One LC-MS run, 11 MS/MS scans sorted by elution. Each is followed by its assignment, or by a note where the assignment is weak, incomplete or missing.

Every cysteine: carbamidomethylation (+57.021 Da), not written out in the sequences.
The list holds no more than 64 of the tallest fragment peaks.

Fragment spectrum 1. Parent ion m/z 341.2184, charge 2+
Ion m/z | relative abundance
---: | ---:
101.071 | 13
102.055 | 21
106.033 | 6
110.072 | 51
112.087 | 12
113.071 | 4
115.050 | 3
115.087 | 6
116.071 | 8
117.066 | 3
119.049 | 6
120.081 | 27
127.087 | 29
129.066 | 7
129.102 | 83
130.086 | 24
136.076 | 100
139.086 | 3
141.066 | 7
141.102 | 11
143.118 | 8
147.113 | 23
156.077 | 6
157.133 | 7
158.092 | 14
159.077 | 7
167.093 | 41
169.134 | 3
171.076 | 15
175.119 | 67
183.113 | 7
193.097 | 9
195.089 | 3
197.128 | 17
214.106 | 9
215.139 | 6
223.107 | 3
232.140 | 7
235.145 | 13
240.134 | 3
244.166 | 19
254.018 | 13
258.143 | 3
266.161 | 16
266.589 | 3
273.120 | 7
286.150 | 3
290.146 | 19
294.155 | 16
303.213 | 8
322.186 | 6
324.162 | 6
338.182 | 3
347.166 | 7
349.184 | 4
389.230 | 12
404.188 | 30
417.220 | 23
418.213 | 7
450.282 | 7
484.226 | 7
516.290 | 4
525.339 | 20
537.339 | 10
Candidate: not identified

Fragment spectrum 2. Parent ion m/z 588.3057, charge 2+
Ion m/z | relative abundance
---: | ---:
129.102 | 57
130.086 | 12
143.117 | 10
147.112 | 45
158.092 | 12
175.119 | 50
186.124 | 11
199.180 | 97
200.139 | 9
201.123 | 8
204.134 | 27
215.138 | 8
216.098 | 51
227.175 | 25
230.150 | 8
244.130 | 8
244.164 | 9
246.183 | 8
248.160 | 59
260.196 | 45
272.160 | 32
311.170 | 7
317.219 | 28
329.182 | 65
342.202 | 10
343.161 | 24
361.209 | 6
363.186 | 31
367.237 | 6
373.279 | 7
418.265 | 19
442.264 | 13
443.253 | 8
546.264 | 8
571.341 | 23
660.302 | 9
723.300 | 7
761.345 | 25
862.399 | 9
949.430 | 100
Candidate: IISTTNGGQER - high
Peak annotations: 949.43 = y9 | 199.18 = a2 | 175.12 = y1 | 761.35 = y7 | 227.18 = b2 | 158.09 = y1-NH3 | 862.40 = y8 | 660.30 = y6 | 546.26 = y5

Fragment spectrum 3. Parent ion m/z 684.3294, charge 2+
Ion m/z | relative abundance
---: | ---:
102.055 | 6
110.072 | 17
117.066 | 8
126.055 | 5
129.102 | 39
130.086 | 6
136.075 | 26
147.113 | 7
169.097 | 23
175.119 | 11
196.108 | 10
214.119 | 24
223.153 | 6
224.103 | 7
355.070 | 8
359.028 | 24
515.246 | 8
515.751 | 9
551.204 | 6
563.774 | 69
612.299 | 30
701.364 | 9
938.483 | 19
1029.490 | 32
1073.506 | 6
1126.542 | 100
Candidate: unknown

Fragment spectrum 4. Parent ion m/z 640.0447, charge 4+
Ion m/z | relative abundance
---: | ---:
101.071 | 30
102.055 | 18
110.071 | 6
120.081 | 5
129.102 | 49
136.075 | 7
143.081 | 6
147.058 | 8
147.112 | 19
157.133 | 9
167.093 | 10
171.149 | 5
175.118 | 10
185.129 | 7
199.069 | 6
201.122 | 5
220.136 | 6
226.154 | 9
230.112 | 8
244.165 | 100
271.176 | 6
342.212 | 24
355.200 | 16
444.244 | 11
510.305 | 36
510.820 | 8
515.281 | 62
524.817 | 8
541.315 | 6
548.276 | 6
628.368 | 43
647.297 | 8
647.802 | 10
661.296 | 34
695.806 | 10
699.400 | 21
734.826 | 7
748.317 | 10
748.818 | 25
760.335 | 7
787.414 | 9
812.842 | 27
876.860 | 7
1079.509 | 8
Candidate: unassigned

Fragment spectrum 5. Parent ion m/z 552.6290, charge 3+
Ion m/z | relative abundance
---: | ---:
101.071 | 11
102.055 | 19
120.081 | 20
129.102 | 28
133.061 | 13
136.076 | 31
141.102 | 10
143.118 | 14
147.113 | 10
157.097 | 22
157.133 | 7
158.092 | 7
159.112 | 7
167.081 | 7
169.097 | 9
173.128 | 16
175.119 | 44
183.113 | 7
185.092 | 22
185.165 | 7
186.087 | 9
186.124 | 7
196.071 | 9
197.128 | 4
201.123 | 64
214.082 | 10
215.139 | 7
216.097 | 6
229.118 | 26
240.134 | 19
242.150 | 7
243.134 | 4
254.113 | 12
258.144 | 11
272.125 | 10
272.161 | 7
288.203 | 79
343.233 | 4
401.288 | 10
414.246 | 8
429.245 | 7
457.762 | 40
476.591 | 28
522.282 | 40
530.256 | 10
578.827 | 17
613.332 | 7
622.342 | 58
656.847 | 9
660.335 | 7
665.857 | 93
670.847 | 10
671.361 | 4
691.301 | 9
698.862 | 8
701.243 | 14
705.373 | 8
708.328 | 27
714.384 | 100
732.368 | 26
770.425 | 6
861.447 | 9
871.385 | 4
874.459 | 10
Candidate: no confident match

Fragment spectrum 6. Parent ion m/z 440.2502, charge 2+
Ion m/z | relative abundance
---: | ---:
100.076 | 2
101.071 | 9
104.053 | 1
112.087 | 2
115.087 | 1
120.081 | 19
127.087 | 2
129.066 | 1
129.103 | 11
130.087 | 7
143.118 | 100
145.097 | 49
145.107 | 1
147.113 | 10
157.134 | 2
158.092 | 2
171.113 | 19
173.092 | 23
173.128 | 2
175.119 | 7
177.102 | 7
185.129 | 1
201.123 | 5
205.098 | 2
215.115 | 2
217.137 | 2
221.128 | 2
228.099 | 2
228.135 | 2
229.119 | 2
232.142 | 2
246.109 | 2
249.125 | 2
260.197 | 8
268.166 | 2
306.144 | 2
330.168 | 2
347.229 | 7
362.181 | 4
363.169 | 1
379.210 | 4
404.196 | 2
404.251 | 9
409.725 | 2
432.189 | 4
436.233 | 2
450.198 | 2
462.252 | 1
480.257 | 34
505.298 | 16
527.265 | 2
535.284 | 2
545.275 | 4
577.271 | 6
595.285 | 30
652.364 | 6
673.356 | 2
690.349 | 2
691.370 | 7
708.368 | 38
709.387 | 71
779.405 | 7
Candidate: no peptide assigned

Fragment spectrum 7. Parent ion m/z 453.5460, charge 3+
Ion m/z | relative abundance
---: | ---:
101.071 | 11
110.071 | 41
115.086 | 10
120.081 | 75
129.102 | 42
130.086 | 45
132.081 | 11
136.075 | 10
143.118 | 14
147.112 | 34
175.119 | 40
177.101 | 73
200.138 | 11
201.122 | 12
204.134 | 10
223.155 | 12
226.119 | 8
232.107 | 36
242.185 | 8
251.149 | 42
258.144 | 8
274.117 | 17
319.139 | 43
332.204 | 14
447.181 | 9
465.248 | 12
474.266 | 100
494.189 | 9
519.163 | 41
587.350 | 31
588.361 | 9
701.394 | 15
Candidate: unknown

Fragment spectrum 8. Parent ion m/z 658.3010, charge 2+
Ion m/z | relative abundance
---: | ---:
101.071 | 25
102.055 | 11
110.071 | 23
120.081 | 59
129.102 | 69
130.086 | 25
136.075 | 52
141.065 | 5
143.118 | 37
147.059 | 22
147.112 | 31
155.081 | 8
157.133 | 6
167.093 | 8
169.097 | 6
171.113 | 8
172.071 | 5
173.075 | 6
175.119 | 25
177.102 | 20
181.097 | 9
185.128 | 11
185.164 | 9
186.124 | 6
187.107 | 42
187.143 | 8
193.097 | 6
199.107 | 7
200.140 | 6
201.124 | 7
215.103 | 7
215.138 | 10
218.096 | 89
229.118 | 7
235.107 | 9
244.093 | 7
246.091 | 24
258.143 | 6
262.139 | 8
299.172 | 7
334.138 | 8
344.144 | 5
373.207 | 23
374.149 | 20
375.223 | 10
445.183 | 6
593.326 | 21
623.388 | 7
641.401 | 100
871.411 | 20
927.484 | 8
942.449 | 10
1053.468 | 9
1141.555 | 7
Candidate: no reliable match

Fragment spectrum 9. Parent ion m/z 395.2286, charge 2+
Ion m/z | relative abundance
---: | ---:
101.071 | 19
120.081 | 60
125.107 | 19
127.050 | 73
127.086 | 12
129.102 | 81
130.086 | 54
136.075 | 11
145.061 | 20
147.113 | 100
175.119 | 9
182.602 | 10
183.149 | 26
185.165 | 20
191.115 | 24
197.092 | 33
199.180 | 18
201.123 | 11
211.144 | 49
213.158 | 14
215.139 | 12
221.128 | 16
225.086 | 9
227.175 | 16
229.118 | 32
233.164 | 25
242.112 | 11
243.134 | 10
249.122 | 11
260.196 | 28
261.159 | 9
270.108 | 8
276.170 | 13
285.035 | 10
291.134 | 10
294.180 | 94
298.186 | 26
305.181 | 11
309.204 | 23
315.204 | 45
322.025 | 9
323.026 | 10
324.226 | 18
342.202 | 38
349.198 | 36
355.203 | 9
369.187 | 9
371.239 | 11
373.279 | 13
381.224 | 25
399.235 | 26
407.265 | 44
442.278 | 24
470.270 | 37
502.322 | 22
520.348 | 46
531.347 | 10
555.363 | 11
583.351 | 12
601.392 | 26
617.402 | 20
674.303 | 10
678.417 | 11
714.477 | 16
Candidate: not identified

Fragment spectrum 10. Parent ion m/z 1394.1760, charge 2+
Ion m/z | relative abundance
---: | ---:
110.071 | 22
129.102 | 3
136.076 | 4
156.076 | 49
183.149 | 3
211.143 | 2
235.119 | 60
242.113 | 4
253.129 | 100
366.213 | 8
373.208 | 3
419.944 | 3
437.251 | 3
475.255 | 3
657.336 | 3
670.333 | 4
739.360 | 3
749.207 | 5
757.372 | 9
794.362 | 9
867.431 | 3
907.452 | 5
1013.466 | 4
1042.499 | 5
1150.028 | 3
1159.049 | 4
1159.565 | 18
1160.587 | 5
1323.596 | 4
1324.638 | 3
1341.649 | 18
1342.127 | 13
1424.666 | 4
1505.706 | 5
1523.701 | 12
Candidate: no reliable match

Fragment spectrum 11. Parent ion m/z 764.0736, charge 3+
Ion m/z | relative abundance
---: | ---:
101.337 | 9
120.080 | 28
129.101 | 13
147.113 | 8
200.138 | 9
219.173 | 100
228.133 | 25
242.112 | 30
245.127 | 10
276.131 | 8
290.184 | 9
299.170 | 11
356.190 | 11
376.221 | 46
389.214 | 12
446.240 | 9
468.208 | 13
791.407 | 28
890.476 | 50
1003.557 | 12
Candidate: no peptide assigned

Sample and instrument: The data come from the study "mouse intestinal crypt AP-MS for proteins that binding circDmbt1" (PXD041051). Derived from Mus musculus. Experimental condition: material: intestinal crypt protein extract; treatment: circDmbt1 RNA probe pull-down; extract: biotin RNA probe pull-down eluate. Proteins were subjected to digestion with trypsin. Fragmentation by HCD; spectra measured on Q Exactive.